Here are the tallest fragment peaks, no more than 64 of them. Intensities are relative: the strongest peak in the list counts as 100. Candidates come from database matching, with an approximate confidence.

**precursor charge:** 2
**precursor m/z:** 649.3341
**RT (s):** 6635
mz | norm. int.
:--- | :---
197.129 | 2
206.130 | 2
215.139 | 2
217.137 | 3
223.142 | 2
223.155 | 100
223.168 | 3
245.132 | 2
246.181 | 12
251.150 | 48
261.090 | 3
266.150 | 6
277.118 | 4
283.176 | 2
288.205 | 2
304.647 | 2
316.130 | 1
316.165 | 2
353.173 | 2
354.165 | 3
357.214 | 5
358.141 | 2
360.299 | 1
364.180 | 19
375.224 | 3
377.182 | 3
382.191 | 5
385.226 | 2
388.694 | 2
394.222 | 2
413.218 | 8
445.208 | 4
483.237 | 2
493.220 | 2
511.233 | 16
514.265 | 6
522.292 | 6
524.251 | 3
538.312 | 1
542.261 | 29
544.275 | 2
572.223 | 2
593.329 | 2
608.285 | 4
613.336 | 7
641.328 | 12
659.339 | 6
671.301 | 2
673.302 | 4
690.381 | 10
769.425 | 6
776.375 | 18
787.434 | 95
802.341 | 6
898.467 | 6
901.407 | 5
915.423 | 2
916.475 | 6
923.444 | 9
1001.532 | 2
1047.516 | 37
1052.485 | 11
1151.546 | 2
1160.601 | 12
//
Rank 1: HIMEPPAFEVK 99%
Mods: none; Theoretical neutral mass: 1296.6536 Da; Precursor mass error: +0.0 ppm; Explained intensity: 88%; Bonds covered: 10 of 10; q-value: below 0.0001; Source protein: Osmotically inducible protein C (CT0949, Q8KDU5); Protein's organism: Chlorobaculum tepidum; Residues whose order the peaks leave open: none
Peak assignments: 217.14 int. IM-CO, 223.16 a2, 245.13 int. IM, 246.18 y2, 251.15 b2, 261.09 int. ME, 266.15 int. PPA, 277.12 int. FE, 304.65 b5++, 316.17 int. PAF, 353.17 b6++, 357.21 y3-H2O, 358.14 int. MEP, 364.18 b3-H2O, 375.22 y3, 382.19 b3, 388.69 b7++, 394.22 y7++, 413.22 int. PPAF, 445.21 int. PAFE, 483.24 a4, 493.22 b4-H2O, 511.23 b4, 522.29 y4, 542.26 int. PPAFE, 544.28 int. PAFEV, 593.33 y5, 608.29 b5, 641.33 int. PPAFEV, 690.38 y6, 769.43 y7-H2O, 776.38 b7, 787.43 y7, 898.47 y8-H2O, 916.48 y8, 923.44 b8, 1047.52 y9, 1052.49 b9, 1151.55 b10, 1160.60 y10

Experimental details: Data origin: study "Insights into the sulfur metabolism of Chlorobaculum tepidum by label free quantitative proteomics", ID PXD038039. The sample originates from Chlorobaculum tepidum TLS. Recorded for this sample: material: whole cell lysate; time: 40 hours post incubation. The proteins underwent trypsin digestion. Fragmentation: HCD.